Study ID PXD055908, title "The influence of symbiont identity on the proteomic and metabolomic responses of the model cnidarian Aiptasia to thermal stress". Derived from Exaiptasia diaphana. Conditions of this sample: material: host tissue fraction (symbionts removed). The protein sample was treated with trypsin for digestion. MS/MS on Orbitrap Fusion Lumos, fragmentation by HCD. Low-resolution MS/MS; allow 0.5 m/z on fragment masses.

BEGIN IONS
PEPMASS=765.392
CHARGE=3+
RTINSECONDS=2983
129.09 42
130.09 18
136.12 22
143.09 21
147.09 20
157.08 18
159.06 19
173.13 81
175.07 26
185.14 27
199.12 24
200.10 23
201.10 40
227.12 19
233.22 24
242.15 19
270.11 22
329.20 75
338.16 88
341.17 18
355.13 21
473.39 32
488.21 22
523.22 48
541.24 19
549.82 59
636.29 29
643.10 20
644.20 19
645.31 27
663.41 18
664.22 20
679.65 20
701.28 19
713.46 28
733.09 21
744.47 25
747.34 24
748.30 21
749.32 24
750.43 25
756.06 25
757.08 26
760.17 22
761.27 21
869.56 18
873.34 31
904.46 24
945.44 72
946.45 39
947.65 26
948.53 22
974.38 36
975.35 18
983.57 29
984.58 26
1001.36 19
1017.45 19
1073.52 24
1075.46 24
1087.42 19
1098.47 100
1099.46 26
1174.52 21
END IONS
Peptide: SLQASAM(ox)AQTDTGAPVIIH(cam)PGR, 0.70
Peak identities:
ion	m/z
y(1)	175.07
y(4)	523.22
y(5)	636.29
y(6)	749.32
y(8)	945.44
y(8)++	473.39
y(10)	1073.52
y(11)	1174.52
y(12)++	645.31
y(14)++	760.17
b(2)	201.10
y(1)-H2O	157.08
b(6)-NH3	541.24
a(2)	173.13
y(3) or b(3)	329.20
b(9) or y(17)++	904.46
b(19)-H2O++ or y(19)-H2O++	974.38
y(19)++ or b(19)++	983.57
y(8) isotope	946.45